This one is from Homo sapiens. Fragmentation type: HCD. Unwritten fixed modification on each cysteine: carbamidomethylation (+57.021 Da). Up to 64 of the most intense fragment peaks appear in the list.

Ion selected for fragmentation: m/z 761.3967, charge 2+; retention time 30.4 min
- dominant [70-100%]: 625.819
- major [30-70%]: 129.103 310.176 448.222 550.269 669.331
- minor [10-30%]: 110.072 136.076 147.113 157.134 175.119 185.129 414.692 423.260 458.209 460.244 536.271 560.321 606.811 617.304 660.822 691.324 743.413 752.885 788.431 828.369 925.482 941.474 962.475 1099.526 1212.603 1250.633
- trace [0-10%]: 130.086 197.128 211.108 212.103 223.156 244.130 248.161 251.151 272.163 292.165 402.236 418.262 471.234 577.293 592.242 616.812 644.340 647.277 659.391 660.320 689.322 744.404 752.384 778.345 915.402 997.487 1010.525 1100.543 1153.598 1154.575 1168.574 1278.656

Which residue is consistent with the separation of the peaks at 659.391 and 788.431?
Gap 129.040: glutamate (E), residue mass 129.043.

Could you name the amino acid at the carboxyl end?
K = lysine.

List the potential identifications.
- ALSPNNHEVHIYK, 99%

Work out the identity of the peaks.
147.113 is y1; 310.176 is y2; 423.260 is y3; 560.321 is y4; 659.391 is y5; 788.431 is y6; 925.482 is y7; 577.293 is y9(2+); 1250.633 is y10; 625.819 is y10(2+); 669.331 is y11(2+); 185.129 is b2; 272.163 is b3; 962.475 is b9; 1099.526 is b10; 550.269 is b10(2+); 1212.603 is b11; 606.811 is b11(2+); 129.103 is y1-H2O; 130.086 is y1-NH3; 292.165 is y2-H2O; 616.812 is y10-H2O(2+); 617.304 is y10-NH3(2+); 660.822 is y11-NH3(2+); 157.134 is a2; 752.384 is prec-H2O(2+); 752.885 is prec-NH3(2+); 212.103 is internal-PN; 223.156 is internal-HI-CO; 251.151 is internal-HI; 110.072 is immonium H; 136.076 is immonium Y

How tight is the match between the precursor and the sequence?
A theoretical m/z of 761.3941 puts the error at +3.5 ppm.

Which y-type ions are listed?
y1, y2, y3, y4, y5, y6, y7, y9, y10 and y11.

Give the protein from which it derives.
Actin-related protein 2/3 complex subunit 1A (ARPC1A, Q92747), residues 24 to 36.